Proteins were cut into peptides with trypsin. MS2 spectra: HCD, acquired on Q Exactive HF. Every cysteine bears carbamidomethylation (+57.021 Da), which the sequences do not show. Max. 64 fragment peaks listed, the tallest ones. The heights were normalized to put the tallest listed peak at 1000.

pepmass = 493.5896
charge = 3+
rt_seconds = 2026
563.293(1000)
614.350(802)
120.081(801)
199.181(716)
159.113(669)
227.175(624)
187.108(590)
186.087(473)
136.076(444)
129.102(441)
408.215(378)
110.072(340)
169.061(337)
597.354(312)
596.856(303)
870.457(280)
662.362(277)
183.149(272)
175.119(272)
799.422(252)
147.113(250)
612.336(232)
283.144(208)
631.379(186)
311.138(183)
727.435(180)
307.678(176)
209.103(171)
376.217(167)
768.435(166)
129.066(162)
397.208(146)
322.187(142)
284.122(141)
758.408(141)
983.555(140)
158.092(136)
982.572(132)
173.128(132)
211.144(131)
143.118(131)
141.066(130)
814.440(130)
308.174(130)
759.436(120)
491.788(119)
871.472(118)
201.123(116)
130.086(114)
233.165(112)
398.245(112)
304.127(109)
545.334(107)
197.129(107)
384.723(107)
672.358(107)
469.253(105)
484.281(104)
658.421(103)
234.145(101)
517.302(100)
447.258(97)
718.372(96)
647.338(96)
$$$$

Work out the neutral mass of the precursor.
First m/z − 1.00728, then × 3: 1477.747 Da.

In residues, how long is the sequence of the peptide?
The peptide is 13 residues long.

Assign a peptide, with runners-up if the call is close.
GQYFIAHVPGFSR
Estimated confidence: 99%

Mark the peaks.
110.07 -> imm H, 120.08 -> imm F, 136.08 -> imm Y, 158.09 -> a(2), 169.06 -> b(2)-NH3, 175.12 -> y(1), 186.09 -> b(2), 308.17 -> internal AHV, 322.19 -> internal IAH, 469.25 -> internal FIAH, 563.29 -> y(5), 647.34 -> y(11)(2+), 662.36 -> y(6), 799.42 -> y(7), 870.46 -> y(8)
Further peaks fit a co-eluting peptide: SVVPITLHAIAAASK (3+), giving 147.11 -> y(1), 187.11 -> b(2), 234.15 -> y(2), 376.22 -> y(4), 447.26 -> y(5), 631.38 -> y(7), 768.44 -> y(8), 982.57 -> y(10)